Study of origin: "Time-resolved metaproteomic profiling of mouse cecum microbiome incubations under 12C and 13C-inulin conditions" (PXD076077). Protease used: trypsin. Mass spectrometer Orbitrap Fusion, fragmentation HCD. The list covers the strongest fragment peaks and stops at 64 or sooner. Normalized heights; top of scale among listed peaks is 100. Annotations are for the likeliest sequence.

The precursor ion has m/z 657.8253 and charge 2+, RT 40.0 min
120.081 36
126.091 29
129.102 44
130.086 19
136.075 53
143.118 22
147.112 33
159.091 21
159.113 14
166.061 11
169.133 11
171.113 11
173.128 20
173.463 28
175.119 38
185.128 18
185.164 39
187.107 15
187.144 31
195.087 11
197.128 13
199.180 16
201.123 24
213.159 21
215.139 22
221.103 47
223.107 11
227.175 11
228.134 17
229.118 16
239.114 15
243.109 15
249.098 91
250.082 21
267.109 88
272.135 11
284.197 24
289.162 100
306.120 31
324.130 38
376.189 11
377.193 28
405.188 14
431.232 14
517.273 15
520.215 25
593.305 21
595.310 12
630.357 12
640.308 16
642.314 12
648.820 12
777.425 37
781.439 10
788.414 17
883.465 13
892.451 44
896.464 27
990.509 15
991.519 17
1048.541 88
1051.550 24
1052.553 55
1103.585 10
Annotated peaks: y1 (175.119); y2 (289.162); y4 (517.273); y5 (630.357); y6 (777.425); y7 (892.451); y8 (991.519); y9 (1048.541); y10(2+) (593.305); b2 (267.109); b3 (324.130); y2-17 (272.135); b2-18 (249.098); b3-18 (306.120); b4-18 (405.188); b5-18 (520.215); a2 (239.114); p-18(2+) (648.820); int HG (195.087); int LL-28 (199.180); int LD-28 (201.123); int LL (227.175); int LD (229.118); int DFL (376.189); F immonium (120.081)
Candidates:
1) EHGVDFLLDNR [confident, 99%]
Modifications: none
Calculated mass: 1313.6364 Da
Matched intensity: 49%
Measured neutral mass: 1313.636 Da
Order not fixed by the main ion series: L8-D9